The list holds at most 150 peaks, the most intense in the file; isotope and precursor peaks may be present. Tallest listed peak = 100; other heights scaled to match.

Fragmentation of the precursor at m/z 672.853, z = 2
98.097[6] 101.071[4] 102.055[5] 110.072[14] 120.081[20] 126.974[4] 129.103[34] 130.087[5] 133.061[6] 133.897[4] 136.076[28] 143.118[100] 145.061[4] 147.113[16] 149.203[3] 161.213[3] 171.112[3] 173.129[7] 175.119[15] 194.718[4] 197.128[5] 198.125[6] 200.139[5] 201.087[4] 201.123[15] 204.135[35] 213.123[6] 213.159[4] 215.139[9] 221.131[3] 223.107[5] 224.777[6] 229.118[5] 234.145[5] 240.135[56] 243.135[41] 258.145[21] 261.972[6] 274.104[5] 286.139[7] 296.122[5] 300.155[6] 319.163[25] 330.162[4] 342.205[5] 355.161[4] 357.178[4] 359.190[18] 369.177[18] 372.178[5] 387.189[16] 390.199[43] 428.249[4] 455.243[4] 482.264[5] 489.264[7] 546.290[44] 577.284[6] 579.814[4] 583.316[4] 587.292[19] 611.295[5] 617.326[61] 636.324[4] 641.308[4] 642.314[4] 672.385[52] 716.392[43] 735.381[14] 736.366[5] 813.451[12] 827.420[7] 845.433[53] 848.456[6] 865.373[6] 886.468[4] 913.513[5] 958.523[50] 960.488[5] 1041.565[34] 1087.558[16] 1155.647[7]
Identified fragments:
  102.055 imm(E)
  129.103 y1-H2O
  130.087 y1-NH3
  143.118 int(VA-CO)
  145.061 b2
  147.113 y1
  171.112 int(VA)
  173.129 int(SL-CO)
  201.123 int(SL)
  204.135 y2
  215.139 int(LE-CO)
  229.118 int(EV)
  240.135 b3-H2O
  243.135 int(LE)
  258.145 b3
  286.139 int(VAD)
  300.155 int(EVA)
  319.163 y3
  342.205 int(LEV)
  357.178 int(EVAG)
  359.190 a4
  369.177 b4-H2O
  372.178 int(ELE)
  387.189 b4
  390.199 y4
  482.264 b5-H2O
  489.264 y5
  546.290 y6
  611.295 b6-H2O
  617.326 y7
  716.392 y8
  827.420 y9-H2O
  845.433 y9
  958.523 y10
  1087.558 y11
Top hit: GSLELEVAGVADGK
Match confidence: 99%
Other candidates: none in contention
Modifications: none
Calculated monoisotopic mass: 1343.6933 Da
Bonds covered: 12 of 13
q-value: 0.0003

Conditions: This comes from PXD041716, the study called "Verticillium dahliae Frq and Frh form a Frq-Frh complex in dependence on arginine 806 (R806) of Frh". The sample was obtained from Verticillium dahliae JR2. The sample: strain: JR2; material: mycelium; medium: simulated xylem medium; time: 2 days; extract: GFP pull-down eluate. Cleaved with trypsin. Spectra were acquired on Q Exactive HF. These are deconvoluted peaks, so an ion of higher charge, the precursor included, can appear at its 1+ m/z.